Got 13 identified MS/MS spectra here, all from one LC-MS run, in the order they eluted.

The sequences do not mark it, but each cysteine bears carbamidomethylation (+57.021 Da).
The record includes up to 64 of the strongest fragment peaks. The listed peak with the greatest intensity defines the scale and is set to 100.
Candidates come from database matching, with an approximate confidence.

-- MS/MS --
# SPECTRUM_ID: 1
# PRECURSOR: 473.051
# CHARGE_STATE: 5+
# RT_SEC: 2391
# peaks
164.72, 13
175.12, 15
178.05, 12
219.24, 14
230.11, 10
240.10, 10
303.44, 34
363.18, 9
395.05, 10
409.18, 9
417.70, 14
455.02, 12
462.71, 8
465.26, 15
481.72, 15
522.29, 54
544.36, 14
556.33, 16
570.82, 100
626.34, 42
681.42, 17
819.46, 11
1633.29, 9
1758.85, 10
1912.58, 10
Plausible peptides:
* QQQHTQTQLQPPQHHQLKR, fairly confident
Modified residues: none | Bond coverage: 5 of 18 | Observed mass: 2360.219 Da | Residues the ladder does not order: Q1-Q10, P12-H14, Q16-K18
Peak assignments: 175.12 [y1], 240.10 [b2-NH3], 363.18 [PQH internal], 417.70 [b7-H2O++], 465.26 [y7-NH3++], 481.72 [b8-H2O++], 522.29 [y8++], 544.36 [y4], 570.82 [y9++], 626.34 [y10-NH3++], 681.42 [y5]

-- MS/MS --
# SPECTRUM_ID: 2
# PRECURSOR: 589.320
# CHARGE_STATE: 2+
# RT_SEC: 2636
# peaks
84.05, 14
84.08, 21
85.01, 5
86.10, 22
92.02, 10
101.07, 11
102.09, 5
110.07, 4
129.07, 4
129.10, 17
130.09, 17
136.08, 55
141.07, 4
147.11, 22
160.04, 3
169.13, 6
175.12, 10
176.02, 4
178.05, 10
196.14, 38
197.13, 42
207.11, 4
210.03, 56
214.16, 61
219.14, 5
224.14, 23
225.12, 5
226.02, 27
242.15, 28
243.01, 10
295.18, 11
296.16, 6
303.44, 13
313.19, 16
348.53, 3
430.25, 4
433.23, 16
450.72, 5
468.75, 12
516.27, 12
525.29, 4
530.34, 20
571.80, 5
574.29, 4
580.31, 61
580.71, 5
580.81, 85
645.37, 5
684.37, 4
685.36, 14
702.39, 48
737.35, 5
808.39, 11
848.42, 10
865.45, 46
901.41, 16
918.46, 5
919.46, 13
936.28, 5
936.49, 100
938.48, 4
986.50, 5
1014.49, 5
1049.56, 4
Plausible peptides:
* QLAYGDRNLK, confident
Modified residues: none | Bond coverage: 7 of 9 | Observed mass: 1176.625 Da | Residues the ladder does not order: R7-L9
Peak assignments: 84.05 [immonium Q-NH3], 84.08 [immonium K-NH3], 86.10 [immonium L/I], 101.07 [a1], 129.10 [y1-H2O], 130.09 [y1-NH3], 136.08 [immonium Y], 147.11 [y1], 214.16 [a2], 224.14 [b2-H2O], 225.12 [b2-NH3], 242.15 [b2], 295.18 [b3-H2O], 296.16 [b3-NH3], 313.19 [b3], 433.23 [y7++], 450.72 [b8-H2O++], 468.75 [y8++], 516.27 [b9++], 525.29 [y9++], 530.34 [y4], 580.31 [parent-H2O++], 580.81 [parent-NH3++], 645.37 [y5], 684.37 [y6-H2O], 685.36 [y6-NH3], 702.39 [y6], 865.45 [y7], 901.41 [b8-NH3], 919.46 [y8-NH3], 936.49 [y8], 1014.49 [b9-NH3]

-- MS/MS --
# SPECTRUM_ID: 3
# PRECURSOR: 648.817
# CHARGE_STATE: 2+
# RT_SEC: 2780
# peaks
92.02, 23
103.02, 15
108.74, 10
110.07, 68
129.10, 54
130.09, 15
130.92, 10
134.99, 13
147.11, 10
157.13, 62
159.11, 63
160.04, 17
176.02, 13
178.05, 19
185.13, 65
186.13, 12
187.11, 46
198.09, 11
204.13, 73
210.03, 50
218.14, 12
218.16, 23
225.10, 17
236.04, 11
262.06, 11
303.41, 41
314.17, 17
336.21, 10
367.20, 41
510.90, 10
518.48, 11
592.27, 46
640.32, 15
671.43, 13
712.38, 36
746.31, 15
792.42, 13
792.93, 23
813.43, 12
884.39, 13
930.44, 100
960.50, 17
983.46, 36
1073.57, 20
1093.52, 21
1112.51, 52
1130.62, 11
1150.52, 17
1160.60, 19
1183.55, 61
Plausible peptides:
* IAEVMRDDYGK, confident
Modified residues: none | Bond coverage: 7 of 10 | Observed mass: 1295.619 Da | Residues the ladder does not order: M5-D8
Peak assignments: 129.10 [y1-H2O], 130.09 [y1-NH3], 147.11 [y1], 157.13 [a2], 185.13 [b2], 186.13 [y2-H2O], 187.11 [y2-NH3], 204.13 [y2], 314.17 [b3], 367.20 [y3], 592.27 [y10++], 884.39 [y7], 930.44 [b8], 983.46 [y8], 1112.51 [y9], 1150.52 [b10], 1183.55 [y10]

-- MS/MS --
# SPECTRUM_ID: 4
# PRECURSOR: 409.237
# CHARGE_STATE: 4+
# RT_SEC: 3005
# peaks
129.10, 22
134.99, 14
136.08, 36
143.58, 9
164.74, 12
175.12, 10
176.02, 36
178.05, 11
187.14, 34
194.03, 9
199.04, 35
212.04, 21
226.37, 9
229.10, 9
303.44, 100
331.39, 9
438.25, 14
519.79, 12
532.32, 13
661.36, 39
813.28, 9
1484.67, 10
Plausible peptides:
* VKLSAPYTLEQTKR, fairly confident
Modified residues: none | Bond coverage: 5 of 13 | Observed mass: 1632.919 Da | Residues the ladder does not order: V1-P6, T8-L9, Q11-K13
Peak assignments: 136.08 [immonium Y], 175.12 [y1], 438.25 [y7++], 519.79 [y8++], 532.32 [y4], 661.36 [y5]

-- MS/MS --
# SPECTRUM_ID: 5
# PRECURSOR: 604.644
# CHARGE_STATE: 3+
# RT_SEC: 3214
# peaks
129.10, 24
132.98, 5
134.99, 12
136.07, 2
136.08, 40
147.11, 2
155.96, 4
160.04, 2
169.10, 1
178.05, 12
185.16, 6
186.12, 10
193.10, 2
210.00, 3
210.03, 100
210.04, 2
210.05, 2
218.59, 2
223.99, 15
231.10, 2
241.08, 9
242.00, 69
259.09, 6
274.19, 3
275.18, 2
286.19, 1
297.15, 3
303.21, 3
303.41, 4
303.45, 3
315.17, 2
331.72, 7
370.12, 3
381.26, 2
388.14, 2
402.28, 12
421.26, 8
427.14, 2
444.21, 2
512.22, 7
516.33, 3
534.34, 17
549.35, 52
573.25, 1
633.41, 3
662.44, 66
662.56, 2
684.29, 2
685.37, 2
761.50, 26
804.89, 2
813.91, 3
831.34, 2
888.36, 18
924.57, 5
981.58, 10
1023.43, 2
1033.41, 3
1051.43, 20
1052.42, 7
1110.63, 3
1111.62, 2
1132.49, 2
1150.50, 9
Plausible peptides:
* GKEEEEEGYVLFVRK, confident
Modified residues: none | Bond coverage: 13 of 14 | Observed mass: 1810.910 Da | Residues the ladder does not order: G1-K2
Peak assignments: 129.10 [y1-H2O], 136.08 [immonium Y], 147.11 [y1], 169.10 [b2-NH3], 186.12 [b2], 231.10 [EE-CO internal], 241.08 [EE-H2O internal], 259.09 [EE internal], 275.18 [y4++], 286.19 [y2-NH3], 297.15 [b3-H2O], 303.21 [y2], 315.17 [b3], 331.72 [y5++], 370.12 [EEE-H2O internal], 381.26 [y6++], 388.14 [EEE internal], 402.28 [y3], 444.21 [b4], 516.33 [LFVR internal], 549.35 [y4], 573.25 [b5], 662.44 [y5], 684.29 [b6-H2O], 761.50 [y6], 804.89 [y13-H2O++], 813.91 [y13++], 831.34 [b7], 888.36 [b8], 924.57 [y7], 981.58 [y8], 1023.43 [a9], 1033.41 [b9-H2O], 1051.43 [b9], 1110.63 [y9], 1132.49 [b10-H2O], 1150.50 [b10]

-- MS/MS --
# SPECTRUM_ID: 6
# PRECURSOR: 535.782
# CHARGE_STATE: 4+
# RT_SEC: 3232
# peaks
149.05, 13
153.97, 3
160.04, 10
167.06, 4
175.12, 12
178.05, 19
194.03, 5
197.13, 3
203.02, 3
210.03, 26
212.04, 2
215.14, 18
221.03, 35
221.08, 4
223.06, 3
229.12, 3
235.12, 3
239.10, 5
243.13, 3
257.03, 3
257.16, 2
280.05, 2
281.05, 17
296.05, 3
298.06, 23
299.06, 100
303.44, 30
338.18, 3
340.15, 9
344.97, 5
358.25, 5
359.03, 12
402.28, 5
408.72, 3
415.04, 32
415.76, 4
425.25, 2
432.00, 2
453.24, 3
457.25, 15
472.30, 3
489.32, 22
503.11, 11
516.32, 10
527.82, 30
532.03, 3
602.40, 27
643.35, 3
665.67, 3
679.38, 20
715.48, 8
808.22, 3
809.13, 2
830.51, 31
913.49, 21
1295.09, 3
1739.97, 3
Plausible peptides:
* KQEEKVEDGALPHYLLDR, fairly confident
Modified residues: none | Bond coverage: 7 of 17 | Observed mass: 2139.099 Da | Residues the ladder does not order: K1-Q2, E3-K5, V6-L11, L15-D17
Peak assignments: 175.12 [y1], 257.16 [b2], 408.72 [y6++], 457.25 [y7++], 516.32 [y4], 643.35 [b5], 679.38 [y5], 913.49 [y7]

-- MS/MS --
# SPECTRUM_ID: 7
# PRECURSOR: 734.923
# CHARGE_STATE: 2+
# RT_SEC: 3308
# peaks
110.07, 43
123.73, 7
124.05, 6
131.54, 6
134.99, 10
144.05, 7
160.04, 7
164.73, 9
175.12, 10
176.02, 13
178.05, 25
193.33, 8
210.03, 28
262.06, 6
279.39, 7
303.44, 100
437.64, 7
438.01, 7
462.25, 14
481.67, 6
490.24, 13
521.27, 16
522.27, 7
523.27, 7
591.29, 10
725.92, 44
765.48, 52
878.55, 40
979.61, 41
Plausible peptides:
* (-17.03)-QQLHTLHQIVLR, fairly confident
Modified residues: cyclisation to pyroglutamate on the N-terminus | Bond coverage: 4 of 11 | Observed mass: 1467.831 Da | Residues the ladder does not order: Q1-H4, H7-L11
Peak assignments: 110.07 [immonium H], 175.12 [y1], 462.25 [a4], 490.24 [b4], 591.29 [b5], 725.92 [parent-H2O++], 765.48 [y6], 878.55 [y7], 979.61 [y8]

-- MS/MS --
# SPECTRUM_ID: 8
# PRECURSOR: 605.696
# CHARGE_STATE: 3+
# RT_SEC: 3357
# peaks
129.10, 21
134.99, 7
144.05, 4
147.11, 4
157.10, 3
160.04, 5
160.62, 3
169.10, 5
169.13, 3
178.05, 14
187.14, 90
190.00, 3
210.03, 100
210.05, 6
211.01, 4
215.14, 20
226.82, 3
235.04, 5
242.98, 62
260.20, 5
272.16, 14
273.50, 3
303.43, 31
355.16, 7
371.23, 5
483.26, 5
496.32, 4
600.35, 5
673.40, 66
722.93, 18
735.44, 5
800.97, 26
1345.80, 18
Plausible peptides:
* TLGVVPAADKKGFTAVLK, fairly confident
Modified residues: none | Bond coverage: 8 of 17 | Observed mass: 1814.066 Da | Residues the ladder does not order: T1-L2, P6-D9, G12-V16
Peak assignments: 129.10 [y1-H2O], 147.11 [y1], 157.10 [GV internal], 169.10 [PA internal], 187.14 [a2], 215.14 [b2], 260.20 [y2], 272.16 [b3], 355.16 [PAAD internal], 371.23 [b4], 496.32 [y9++], 673.40 [y13++], 722.93 [y14++], 735.44 [y7], 800.97 [y16++], 1345.80 [y13]

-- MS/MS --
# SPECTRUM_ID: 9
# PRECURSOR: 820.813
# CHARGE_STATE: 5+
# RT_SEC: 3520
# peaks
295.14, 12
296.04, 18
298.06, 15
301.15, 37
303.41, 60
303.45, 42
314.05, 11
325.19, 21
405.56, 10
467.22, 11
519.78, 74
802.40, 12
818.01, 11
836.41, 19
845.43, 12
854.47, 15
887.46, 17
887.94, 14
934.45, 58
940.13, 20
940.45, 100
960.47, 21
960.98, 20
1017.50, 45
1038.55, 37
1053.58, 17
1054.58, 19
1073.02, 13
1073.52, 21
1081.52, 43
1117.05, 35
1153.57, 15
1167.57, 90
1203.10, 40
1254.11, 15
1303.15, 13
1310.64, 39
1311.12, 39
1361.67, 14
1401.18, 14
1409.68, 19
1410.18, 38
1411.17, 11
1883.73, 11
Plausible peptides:
* TQAQSSNKPVQLPTNTATAQNFDYKNVDFRQFQGGAK, fairly confident
Modified residues: none | Bond coverage: 12 of 36 | Observed mass: 4099.029 Da | Residues the ladder does not order: T1-A3, Q4-K8, P9-L12, P13-T14, N15-T16, F22-V27, F29-K37
Peak assignments: 301.15 [b3], 325.19 [PVQ internal], 519.78 [y9++], 802.40 [y21+++], 845.43 [b8], 940.13 [y25+++], 960.47 [y16++], 960.98 [b19-H2O++], 1017.50 [y17++], 1038.55 [y9], 1073.02 [y18-NH3++], 1073.52 [y18-NH3++ isotope], 1081.52 [y18++], 1117.05 [y19++], 1153.57 [y10], 1167.57 [y20++], 1203.10 [y21++], 1310.64 [y23++], 1401.18 [y25-NH3++], 1409.68 [y25++], 1410.18 [y25++ isotope]

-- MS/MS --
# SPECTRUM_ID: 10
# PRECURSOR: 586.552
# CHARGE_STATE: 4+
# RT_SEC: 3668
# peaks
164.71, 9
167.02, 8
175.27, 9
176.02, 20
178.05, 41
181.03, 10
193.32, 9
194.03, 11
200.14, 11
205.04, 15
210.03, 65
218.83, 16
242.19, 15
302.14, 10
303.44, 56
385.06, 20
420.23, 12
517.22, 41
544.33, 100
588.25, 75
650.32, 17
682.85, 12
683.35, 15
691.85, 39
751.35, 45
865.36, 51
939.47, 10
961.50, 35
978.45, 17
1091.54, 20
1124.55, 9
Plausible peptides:
* NRMDAYNIIKYPLTTEAAMK, fairly confident
Modified residues: none | Bond coverage: 9 of 19 | Observed mass: 2342.179 Da | Residues the ladder does not order: N1-D4, Y6-N7, P12-T14, T15-E16, A17-K20
Peak assignments: 302.14 [TEA internal], 420.23 [y4], 517.22 [b4], 588.25 [b5], 650.32 [y6], 682.85 [b11-H2O++], 683.35 [b11-H2O++ isotope], 691.85 [b11++], 865.36 [b7], 961.50 [y9], 978.45 [b8], 1091.54 [b9], 1124.55 [y10]

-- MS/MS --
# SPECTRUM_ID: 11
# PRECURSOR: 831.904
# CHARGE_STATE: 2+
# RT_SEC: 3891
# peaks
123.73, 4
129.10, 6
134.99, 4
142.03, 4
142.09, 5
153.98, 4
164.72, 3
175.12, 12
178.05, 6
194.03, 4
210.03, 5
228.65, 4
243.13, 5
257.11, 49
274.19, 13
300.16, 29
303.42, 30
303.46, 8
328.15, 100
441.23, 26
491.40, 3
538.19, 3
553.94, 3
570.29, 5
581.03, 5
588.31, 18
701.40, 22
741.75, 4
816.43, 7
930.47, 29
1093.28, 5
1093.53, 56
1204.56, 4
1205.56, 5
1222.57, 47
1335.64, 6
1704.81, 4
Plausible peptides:
* (+42.01)-VDALEYNDINAEVR, confident
Modified residues: acetylation on the N-terminus | Bond coverage: 11 of 13 | Observed mass: 1661.793 Da | Residues the ladder does not order: N10-E12
Peak assignments: 142.09 [b1], 175.12 [y1], 243.13 [LE internal], 257.11 [b2], 274.19 [y2], 300.16 [a3], 328.15 [b3], 441.23 [b4], 570.29 [b5], 588.31 [y5], 701.40 [y6], 816.43 [y7], 930.47 [y8], 1093.53 [y9], 1204.56 [y10-H2O], 1205.56 [y10-NH3], 1222.57 [y10], 1335.64 [y11]

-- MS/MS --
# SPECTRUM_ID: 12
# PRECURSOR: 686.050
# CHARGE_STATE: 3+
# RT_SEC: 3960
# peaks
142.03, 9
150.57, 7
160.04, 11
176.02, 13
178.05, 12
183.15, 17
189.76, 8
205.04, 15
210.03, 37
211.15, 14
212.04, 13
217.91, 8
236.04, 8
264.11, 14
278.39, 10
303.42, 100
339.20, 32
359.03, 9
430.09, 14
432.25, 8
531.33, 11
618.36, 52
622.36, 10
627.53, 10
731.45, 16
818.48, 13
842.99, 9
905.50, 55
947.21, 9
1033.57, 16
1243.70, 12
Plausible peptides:
* IGITDDVVPIQSSLSVSAVR, fairly confident
Modified residues: none | Bond coverage: 8 of 19 | Observed mass: 2055.128 Da | Residues the ladder does not order: I1-V8, P9-I10, S17-R20
Peak assignments: 339.20 [PIQ internal], 432.25 [y4], 531.33 [y5], 618.36 [y6], 622.36 [y12++], 731.45 [y7], 818.48 [y8], 905.50 [y9], 1033.57 [y10], 1243.70 [y12]

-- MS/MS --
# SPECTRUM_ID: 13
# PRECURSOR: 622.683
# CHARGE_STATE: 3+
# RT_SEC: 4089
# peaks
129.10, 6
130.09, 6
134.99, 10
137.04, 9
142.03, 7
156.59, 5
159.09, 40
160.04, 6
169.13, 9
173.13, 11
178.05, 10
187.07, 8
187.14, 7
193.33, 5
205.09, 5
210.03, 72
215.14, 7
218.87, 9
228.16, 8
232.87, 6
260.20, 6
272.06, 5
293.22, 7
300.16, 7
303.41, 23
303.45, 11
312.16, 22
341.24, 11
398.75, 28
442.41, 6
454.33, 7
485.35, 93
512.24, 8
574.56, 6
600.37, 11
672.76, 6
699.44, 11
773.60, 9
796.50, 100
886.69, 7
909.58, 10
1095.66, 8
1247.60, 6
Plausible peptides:
* AGLWETLGELPVDPKLK, fairly confident
Modified residues: none | Bond coverage: 6 of 16 | Observed mass: 1865.027 Da | Residues the ladder does not order: A1-E9, P14-K15, L16-K17
Peak assignments: 129.10 [y1-H2O], 130.09 [y1-NH3], 159.09 [immonium W], 187.07 [GE internal], 260.20 [y2], 300.16 [LGE internal], 312.16 [PVD internal], 398.75 [y7++], 485.35 [y4], 600.37 [y5], 699.44 [y6], 796.50 [y7], 909.58 [y8]

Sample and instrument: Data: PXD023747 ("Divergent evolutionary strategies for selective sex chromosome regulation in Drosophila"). Organism(s): Drosophila virilis. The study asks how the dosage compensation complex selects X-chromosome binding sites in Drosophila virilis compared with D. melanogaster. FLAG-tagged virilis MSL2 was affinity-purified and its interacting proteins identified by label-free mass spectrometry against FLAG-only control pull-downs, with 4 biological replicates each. Sample details: treatment: FLAG-only control pull-down; extract: anti-FLAG affinity purification, on-bead tryptic digest. Peptides were generated by digestion with trypsin. The fragmentation method was HCD, and the measurements were made on Q Exactive HF.